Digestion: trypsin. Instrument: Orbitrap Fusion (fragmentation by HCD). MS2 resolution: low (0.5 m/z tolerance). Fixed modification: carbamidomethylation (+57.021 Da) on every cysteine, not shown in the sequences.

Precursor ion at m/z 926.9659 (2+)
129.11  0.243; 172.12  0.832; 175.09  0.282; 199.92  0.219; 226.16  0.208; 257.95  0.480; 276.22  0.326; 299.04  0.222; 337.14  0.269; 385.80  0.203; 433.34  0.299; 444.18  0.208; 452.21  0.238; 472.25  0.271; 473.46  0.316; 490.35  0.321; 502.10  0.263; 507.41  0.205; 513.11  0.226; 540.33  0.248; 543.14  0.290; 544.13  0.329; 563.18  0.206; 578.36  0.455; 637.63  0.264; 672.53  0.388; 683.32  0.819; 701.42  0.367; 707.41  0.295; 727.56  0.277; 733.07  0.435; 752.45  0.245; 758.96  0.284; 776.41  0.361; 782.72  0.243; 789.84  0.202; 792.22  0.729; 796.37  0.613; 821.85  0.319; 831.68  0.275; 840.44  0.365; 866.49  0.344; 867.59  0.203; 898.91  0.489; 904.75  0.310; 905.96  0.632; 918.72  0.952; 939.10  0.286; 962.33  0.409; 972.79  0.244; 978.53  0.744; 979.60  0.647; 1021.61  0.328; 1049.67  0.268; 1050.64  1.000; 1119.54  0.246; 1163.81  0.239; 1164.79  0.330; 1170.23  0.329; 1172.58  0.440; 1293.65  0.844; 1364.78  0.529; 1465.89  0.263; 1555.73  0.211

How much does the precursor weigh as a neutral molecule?
Subtract 1.00728 from the m/z and multiply the result by 2: 1851.917 Da.

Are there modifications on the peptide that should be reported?
Yes, report carbamylation on the N-terminus.

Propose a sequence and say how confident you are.
1. [Carbamyl]-MTLTAENAPLEHVVER, 85%

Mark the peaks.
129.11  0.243 ?; 172.12  0.832 ?; 175.09  0.282 b1 or y1; 199.92  0.219 ?; 226.16  0.208 ?; 257.95  0.480 b2-H2O; 276.22  0.326 b2; 299.04  0.222 ?; 337.14  0.269 ?; 385.80  0.203 ?; 433.34  0.299 ?; 444.18  0.208 ?; 452.21  0.238 ?; 472.25  0.271 b4-H2O; 473.46  0.316 ?; 490.35  0.321 b4; 502.10  0.263 y4; 507.41  0.205 ?; 513.11  0.226 ?; 540.33  0.248 ?; 543.14  0.290 b5-H2O; 544.13  0.329 ?; 563.18  0.206 ?; 578.36  0.455 ?; 637.63  0.264 ?; 672.53  0.388 ?; 683.32  0.819 ?; 701.42  0.367 ?; 707.41  0.295 ?; 727.56  0.277 ?; 733.07  0.435 y13++; 752.45  0.245 ?; 758.96  0.284 ?; 776.41  0.361 a7; 782.72  0.243 ?; 789.84  0.202 y14++; 792.22  0.729 ?; 796.37  0.613 ?; 821.85  0.319 ?; 831.68  0.275 ?; 840.44  0.365 ?; 866.49  0.344 ?; 867.59  0.203 ?; 898.91  0.489 ?; 904.75  0.310 ?; 905.96  0.632 ?; 918.72  0.952 ?; 939.10  0.286 ?; 962.33  0.409 ?; 972.79  0.244 ?; 978.53  0.744 y8; 979.60  0.647 ?; 1021.61  0.328 ?; 1049.67  0.268 y9; 1050.64  1.000 ?; 1119.54  0.246 ?; 1163.81  0.239 y10; 1164.79  0.330 ?; 1170.23  0.329 ?; 1172.58  0.440 ?; 1293.65  0.844 ?; 1364.78  0.529 ?; 1465.89  0.263 ?; 1555.73  0.211 ?

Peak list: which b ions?
b2 and b4.